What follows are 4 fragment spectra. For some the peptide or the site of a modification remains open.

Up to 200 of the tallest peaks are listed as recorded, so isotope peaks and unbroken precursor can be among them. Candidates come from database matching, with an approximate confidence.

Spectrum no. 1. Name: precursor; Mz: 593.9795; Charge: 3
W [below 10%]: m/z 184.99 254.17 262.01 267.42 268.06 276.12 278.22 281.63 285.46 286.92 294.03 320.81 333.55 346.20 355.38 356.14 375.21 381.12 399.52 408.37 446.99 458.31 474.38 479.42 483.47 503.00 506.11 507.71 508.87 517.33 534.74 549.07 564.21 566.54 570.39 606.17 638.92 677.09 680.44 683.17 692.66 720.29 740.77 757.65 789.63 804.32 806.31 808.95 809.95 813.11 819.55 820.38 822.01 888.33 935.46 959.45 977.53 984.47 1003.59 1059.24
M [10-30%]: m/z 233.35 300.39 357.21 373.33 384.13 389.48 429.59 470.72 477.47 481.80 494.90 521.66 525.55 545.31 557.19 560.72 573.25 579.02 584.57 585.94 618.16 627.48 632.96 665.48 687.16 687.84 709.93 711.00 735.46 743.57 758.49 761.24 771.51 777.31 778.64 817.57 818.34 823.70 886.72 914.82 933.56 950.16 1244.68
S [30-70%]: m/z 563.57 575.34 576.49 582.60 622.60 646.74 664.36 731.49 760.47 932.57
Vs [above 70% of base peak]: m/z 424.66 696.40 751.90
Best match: FLEHHIANSGWVIEK (confidence 0.95)
Protein's organism: Oryza sativa
Matched peaks: 276.12 is y2; 731.49 is y6; 818.34 is y7; 932.57 is y8; 1003.59 is y9; 627.48 is y11++; 760.47 is y13++; 664.36 is b5; 777.31 is b6; 424.66 is b7++; 481.80 is b8++; 525.55 is b9++; 646.74 is b11++; 389.48 is y3 or b6++; 665.48 is b5 isotope; 933.56 is y8 isotope

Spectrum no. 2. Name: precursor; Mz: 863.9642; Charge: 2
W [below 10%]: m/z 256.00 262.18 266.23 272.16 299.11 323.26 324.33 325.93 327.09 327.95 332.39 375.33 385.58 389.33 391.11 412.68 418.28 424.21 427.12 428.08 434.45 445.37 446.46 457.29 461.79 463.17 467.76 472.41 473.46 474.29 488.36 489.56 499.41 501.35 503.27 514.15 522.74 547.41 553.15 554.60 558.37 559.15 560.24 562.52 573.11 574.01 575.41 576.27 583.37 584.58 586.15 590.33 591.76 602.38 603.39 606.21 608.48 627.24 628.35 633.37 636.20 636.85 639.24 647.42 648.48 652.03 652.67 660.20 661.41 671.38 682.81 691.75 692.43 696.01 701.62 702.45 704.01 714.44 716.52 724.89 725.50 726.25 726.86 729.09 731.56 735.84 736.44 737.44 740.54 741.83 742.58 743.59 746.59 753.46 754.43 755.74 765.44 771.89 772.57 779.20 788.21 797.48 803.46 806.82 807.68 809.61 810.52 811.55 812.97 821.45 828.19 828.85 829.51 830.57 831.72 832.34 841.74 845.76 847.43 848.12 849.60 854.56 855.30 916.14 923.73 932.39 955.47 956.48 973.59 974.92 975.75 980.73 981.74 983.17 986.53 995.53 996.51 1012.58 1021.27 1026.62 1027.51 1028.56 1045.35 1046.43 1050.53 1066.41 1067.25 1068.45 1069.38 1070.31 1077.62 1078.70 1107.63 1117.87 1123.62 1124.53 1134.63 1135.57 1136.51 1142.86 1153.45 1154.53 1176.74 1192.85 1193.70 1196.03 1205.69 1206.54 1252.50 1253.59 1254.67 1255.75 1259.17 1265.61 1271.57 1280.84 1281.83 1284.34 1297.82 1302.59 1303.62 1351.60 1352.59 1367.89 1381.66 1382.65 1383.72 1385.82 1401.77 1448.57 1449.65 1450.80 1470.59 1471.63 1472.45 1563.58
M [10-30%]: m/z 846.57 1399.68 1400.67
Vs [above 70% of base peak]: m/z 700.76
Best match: no peptide assigned

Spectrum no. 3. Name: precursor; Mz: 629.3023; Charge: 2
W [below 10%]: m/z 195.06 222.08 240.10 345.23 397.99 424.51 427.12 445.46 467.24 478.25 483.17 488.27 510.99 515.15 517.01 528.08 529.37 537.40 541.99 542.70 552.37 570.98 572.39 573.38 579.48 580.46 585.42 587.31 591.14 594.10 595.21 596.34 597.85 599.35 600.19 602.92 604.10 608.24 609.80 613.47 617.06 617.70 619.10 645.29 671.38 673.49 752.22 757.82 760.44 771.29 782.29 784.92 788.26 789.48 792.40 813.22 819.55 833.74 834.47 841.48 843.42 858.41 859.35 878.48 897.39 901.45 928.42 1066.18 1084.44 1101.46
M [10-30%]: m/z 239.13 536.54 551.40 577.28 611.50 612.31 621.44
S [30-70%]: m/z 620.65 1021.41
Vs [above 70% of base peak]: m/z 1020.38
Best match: no confident match

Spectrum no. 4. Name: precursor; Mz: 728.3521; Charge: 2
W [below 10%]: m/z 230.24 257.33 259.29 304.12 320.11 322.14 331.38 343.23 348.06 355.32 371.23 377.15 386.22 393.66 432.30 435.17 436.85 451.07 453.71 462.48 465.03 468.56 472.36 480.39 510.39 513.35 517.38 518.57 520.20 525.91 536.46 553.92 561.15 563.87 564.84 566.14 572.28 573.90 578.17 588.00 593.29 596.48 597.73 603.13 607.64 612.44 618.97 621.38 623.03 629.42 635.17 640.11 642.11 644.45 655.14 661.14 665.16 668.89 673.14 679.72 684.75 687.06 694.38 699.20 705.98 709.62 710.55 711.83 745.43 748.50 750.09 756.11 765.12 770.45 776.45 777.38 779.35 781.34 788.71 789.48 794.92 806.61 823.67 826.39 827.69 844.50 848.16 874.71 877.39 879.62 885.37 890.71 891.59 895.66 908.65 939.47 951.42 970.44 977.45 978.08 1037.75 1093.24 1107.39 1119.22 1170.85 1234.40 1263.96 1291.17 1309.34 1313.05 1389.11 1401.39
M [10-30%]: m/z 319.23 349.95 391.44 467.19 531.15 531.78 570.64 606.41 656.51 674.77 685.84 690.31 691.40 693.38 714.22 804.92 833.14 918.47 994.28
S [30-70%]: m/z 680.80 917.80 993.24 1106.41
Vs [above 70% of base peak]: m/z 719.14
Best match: none found

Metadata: The sample under study is from Oryza sativa. The proteins were cleaved with trypsin. Spectra from LTQ Orbitrap. Fragment masses are of low resolution, good to about 0.5 m/z.